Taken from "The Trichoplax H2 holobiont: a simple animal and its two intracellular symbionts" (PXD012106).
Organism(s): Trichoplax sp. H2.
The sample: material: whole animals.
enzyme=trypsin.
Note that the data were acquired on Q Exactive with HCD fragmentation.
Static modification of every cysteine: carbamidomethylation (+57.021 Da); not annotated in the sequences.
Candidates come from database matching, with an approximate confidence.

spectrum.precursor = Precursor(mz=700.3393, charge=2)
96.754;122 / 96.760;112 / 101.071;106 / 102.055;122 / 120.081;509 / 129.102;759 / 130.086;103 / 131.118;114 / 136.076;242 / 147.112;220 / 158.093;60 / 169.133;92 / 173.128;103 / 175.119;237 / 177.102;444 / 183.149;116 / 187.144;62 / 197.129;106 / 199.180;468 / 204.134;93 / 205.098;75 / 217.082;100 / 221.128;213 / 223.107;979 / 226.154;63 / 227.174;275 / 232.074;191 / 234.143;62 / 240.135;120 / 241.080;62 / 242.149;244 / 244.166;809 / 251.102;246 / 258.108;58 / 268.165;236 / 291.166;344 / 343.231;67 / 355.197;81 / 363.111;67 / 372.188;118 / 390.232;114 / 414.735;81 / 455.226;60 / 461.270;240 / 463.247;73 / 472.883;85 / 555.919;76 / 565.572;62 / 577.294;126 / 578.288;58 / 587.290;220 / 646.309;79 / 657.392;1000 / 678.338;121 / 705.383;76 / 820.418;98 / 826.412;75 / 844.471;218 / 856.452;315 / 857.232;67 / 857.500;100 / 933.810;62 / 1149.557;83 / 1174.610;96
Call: SYDTLDSQFVPK (99%)
Molecular formula: C63H94N14O22 | Calculated monoisotopic mass: 1398.6667 Da | Precursor mass error: -1.9 ppm | Share of listed intensity explained: 36% | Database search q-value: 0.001 | Residues whose order the peaks leave open: S1-Y2, D3-L5, S7-F9
Peaks accounted for:
96.754;122 [unknown] / 96.760;112 [unknown] / 101.071;106 [Imm-Q] / 102.055;122 [unknown] / 120.081;509 [Imm-F] / 129.102;759 [y1-H2O] / 130.086;103 [y1-NH3] / 131.118;114 [unknown] / 136.076;242 [Imm-Y] / 147.112;220 [y1] / 158.093;60 [unknown] / 169.133;92 [unknown] / 173.128;103 [unknown] / 175.119;237 [unknown] / 177.102;444 [unknown] / 183.149;116 [unknown] / 187.144;62 [unknown] / 197.129;106 [unknown] / 199.180;468 [unknown] / 204.134;93 [unknown] / 205.098;75 [unknown] / 217.082;100 [unknown] / 221.128;213 [unknown] / 223.107;979 [a2] / 226.154;63 [y2-H2O] / 227.174;275 [unknown] / 232.074;191 [unknown] / 234.143;62 [unknown] / 240.135;120 [unknown] / 241.080;62 [unknown] / 242.149;244 [unknown] / 244.166;809 [y2] / 251.102;246 [b2] / 258.108;58 [unknown] / 268.165;236 [unknown] / 291.166;344 [unknown] / 343.231;67 [y3] / 355.197;81 [unknown] / 363.111;67 [unknown] / 372.188;118 [unknown] / 390.232;114 [unknown] / 414.735;81 [unknown] / 455.226;60 [unknown] / 461.270;240 [unknown] / 463.247;73 [unknown] / 472.883;85 [unknown] / 555.919;76 [unknown] / 565.572;62 [unknown] / 577.294;126 [unknown] / 578.288;58 [unknown] / 587.290;220 [unknown] / 646.309;79 [unknown] / 657.392;1000 [unknown] / 678.338;121 [unknown] / 705.383;76 [y6] / 820.418;98 [y7] / 826.412;75 [unknown] / 844.471;218 [unknown] / 856.452;315 [unknown] / 857.232;67 [unknown] / 857.500;100 [unknown] / 933.810;62 [unknown] / 1149.557;83 [y10] / 1174.610;96 [unknown]
Another precursor seems to contribute: GFEKPSPIQEESIPVAVSGK/3 at m/z 700.37, with 204.134 -> y2, 205.098 -> b2, 291.166 -> y3, 390.232 -> y4, 461.270 -> y5, 657.392 -> y7, 856.452 -> b8